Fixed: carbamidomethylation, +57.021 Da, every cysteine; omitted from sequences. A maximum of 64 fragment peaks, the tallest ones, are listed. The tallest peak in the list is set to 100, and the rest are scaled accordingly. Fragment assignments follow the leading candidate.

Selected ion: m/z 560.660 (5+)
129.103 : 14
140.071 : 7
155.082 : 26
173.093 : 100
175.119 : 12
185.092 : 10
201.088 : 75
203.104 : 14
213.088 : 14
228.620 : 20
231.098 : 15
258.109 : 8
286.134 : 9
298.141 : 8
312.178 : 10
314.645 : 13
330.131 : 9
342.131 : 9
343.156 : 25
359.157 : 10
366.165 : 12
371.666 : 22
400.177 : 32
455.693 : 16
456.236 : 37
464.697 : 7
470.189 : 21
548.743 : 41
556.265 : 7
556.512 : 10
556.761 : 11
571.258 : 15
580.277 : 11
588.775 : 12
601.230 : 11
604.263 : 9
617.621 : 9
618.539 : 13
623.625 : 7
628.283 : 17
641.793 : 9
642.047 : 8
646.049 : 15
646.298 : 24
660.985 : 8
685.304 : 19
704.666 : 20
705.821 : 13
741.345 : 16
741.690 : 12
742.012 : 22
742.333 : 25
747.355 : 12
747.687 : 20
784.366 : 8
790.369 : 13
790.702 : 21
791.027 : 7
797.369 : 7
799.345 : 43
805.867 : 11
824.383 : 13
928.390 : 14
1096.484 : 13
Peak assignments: 173.093 a2 | 175.119 y1 | 201.088 b2 | 203.104 ET-CO internal | 213.088 ET-H2O internal | 228.620 y4++ | 231.098 ET internal | 258.109 EQ internal | 286.134 y5++ | 298.141 EPA internal | 312.178 y2 | 314.645 y6++ | 330.131 b3 | 343.156 y7++ | 359.157 TEQ internal | 366.165 y12+++ | 371.666 y8++ | 400.177 y9++ | 455.693 y10-H2O++ | 456.236 y4 | 464.697 y10++ | 548.743 y12++ | 571.258 y5 | 580.277 y18+++ | 604.263 y13-H2O++ | 628.283 y6 | 660.985 y20+++ | 685.304 y7 | 704.666 y21+++ | 705.821 y15++ | 741.345 y16++ | 742.333 y8 | 747.355 y22+++ | 747.687 y22+++ isotope | 790.369 y23+++ | 790.702 y23+++ isotope | 799.345 y9 | 805.867 y17++ | 928.390 y10 | 1096.484 y12
First choice: AEETEQMIEKEAGKEPAEGGGGDGSHR, 99%
Mods: none
Elemental formula: C112H179N35O47S
Observed mass: 2798.264 Da
Stretches of unproven order: A1-E2, I8-E9, G13-E15, P16-A17, G24-S25

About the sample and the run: The sample comes from Homo sapiens. The digesting enzyme was trypsin. Fragment ions were generated by HCD.